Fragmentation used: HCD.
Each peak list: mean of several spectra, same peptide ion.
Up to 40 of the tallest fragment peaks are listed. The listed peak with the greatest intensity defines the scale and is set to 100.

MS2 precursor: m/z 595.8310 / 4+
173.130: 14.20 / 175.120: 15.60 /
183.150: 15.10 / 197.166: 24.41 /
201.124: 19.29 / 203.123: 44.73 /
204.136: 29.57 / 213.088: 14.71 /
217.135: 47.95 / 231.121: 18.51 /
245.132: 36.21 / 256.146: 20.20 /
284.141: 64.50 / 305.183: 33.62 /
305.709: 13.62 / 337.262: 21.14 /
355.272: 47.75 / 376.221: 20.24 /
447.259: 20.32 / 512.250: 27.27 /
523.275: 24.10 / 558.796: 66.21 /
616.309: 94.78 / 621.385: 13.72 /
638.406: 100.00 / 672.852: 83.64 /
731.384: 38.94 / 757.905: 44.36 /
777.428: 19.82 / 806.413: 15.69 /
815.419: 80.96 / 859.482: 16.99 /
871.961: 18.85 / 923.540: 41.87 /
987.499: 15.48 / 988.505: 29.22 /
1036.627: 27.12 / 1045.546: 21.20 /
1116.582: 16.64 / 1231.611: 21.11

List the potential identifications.
KLLPWIDGLLDAGEKHFAATGK, confident

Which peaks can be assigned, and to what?
y2 = 204.136, internal PW-CO = 256.146, internal PW = 284.141, y3 = 305.183, b3-H2O = 337.262, b3 = 355.272, y4 = 376.221, y5 = 447.259, internal PWID = 512.250, y10++ = 523.275, y11++ = 558.796, y12++ = 616.309, b5 = 638.406, y13++ = 672.852, y7 = 731.384, y15++ = 757.905, y16-H2O++ = 806.413, y16++ = 815.419, y8 = 859.482, y17++ = 871.961, b8 = 923.540, b9 = 1036.627, y10 = 1045.546, y11 = 1116.582, y12 = 1231.611

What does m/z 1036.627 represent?
The ion b9 accounts for m/z 1036.627: the first 9 residues (KLLPWIDGL), charge 1+.

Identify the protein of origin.
Fructose-bisphosphate aldolase class 2 (fbaA, P0AB71), residues 115 to 136.

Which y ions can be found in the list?
y2, y3, y4, y5, y7, y8, y10, y11, y12, y13, y15, y16 and y17.

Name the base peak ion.
m/z 638.406 is identified as b5, representing the first 5 residues (KLLPW), charge 1+.